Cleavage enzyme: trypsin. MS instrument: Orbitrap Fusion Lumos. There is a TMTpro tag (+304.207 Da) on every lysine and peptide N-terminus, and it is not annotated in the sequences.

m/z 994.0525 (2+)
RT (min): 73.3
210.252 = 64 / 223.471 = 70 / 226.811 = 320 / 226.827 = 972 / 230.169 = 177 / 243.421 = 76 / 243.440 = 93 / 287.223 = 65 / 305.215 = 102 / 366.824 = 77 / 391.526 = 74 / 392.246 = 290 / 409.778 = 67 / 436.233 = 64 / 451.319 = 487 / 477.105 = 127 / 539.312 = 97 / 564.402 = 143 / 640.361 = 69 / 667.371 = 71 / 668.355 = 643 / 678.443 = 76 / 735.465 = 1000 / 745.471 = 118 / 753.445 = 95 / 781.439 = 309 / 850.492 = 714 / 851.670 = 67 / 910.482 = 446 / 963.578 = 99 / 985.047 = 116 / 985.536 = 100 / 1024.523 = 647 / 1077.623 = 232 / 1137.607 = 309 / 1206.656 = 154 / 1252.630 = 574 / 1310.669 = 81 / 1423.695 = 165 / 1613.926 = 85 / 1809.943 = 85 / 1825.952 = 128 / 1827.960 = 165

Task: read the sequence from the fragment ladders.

With a charge of 2+, the precursor at m/z 994.0525 amounts to 1986.090 Da as a neutral molecule.

Take water plus a proton (19.018) as the start and read the y series from the C-terminus:
y1 451.319: +432.301 = K(+304.21)
y2 564.402: +113.083 = L/I
y3 678.443: +114.041 = N
y4 735.465: +57.022 = G
y5 850.492: +115.027 = a mass that would fit D
y6 963.578: +113.086 = L/I
y7 1077.623: +114.045 = N
y8 1206.656: +129.033 = E
Whole peptide (MH+) minus the last y ion: 780.44 = unidentified residues

b ions: N-terminus first, starting mass one proton (1.007):
b1 392.246: +391.239 = S with the terminal +304.21
b2 539.312: +147.066 = F
b3 668.355: +129.043 = E
b4 781.439: +113.084 = L/I
b5 910.482: +129.043 = E
b6 1024.523: +114.041 = N
b7 1137.607: +113.084 = L/I
b8 1252.630: +115.023 = a mass that would fit D
b10 1423.695: +171.065 = a gap that could be G + N
Difference between MH+ less water and the last b ion: 545.39 = a gap that could be K(+304.21) + L/I

Combined: SFELENL[115.023 Da]GNLK. These steps give only the mass of each gap. Mass does not tell L from I, so L stands for either.

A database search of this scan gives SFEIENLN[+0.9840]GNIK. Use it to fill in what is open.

115.023 Da is N[+0.9840], whose residues add up to 115.027.
Total: 1986.092 Da calculated, 1986.090 Da from the precursor.

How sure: 99%
Labelled peaks:
451.319,y(1)
564.402,y(2)
678.443,y(3)
735.465,y(4)
850.492,y(5)
963.578,y(6)
1077.623,y(7)
1206.656,y(8)
392.246,b(1)
539.312,b(2)
668.355,b(3)
781.439,b(4)
910.482,b(5)
1024.523,b(6)
1137.607,b(7)
1252.630,b(8)
1423.695,b(10)
640.361,a(3)
753.445,a(4)
985.047,precursor-H2O²⁺
985.536,precursor-NH3²⁺
305.215,tag ion